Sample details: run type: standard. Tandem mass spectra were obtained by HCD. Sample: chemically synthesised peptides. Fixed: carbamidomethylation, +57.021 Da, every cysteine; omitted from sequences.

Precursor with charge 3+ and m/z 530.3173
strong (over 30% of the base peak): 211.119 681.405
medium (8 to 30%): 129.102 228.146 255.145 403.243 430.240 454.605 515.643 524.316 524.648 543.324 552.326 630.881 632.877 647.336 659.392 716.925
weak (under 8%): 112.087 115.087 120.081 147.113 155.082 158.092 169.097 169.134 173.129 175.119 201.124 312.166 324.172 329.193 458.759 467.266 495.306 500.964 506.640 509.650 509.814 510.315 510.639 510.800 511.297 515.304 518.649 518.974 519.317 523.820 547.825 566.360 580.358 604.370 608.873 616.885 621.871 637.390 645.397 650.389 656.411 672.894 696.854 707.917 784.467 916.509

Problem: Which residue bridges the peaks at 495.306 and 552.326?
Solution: The separation is 57.020, consistent with glycine (G) at residue mass 57.021.

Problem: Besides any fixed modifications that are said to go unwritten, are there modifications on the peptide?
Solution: No modification to report.

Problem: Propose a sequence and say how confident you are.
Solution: ARPGLGPRQLLTGPR
Confidence in the match: secure

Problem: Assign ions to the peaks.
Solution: R-NH3 immonium 112.087; internal-PG 155.082; y1-NH3 158.092; y1 175.119; b2-NH3 211.119; b2 228.146; y2-NH3 255.145; y3-NH3 312.166; y3 329.193; b8^2 403.243; y4 430.240; y13^3 454.605; b9-NH3^2 458.759; b5 495.306; y14^3 506.640; y9-H2O^2 510.315; y9-NH3^2 510.800; b10-NH3^2 515.304; y9^2 519.317; b10^2 523.820; parent-H2O^3 524.316; parent-NH3^3 524.648; y5 543.324; y10^2 547.825; b6 552.326; b11^2 580.358; y11^2 604.370; b12-H2O^2 621.871; b12^2 630.881; y12^2 632.877; b13-H2O^2 650.389; y6 656.411; b13^2 659.392; y13-NH3^2 672.894; y13^2 681.405; b14^2 707.917; y7 784.467; b9-NH3 916.509